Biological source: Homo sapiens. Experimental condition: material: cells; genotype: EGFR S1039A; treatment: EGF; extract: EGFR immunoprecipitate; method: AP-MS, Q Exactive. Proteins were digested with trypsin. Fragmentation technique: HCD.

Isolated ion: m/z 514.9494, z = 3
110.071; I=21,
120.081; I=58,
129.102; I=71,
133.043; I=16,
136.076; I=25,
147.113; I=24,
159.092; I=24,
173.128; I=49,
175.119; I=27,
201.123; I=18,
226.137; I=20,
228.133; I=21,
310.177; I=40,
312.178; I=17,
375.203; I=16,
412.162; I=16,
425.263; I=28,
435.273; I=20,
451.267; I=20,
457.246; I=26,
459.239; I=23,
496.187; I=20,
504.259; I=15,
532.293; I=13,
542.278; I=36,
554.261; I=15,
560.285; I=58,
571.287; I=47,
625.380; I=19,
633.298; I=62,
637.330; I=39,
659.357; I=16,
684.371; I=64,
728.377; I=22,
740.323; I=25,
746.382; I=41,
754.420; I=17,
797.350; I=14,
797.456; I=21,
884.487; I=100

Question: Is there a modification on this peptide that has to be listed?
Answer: Yes, the following: carbamidomethylation on C4.

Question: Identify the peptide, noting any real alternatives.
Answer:
1. KIGC(cam)TVSLLNFYK 0.99

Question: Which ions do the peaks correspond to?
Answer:
120.081,Imm-F
129.102,y_1-H2O
133.043,Imm-C(cam)
136.076,Imm-Y
147.113,y_1
173.128,TV-CO internal
201.123,TV internal
228.133,LN internal
310.177,y_2
375.203,LNF internal
457.246,y_3
459.239,b_4
532.293,a_5
542.278,b_5-H2O
554.261,y_4-NH3
560.285,b_5
571.287,y_4
659.357,b_6
684.371,y_5
728.377,b_7-H2O
746.382,b_7
797.456,y_6
884.487,y_7

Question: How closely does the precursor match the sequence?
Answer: The expected m/z is 514.9498, making the error -0.8 ppm.

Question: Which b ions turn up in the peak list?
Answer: b4, b5, b6 and b7.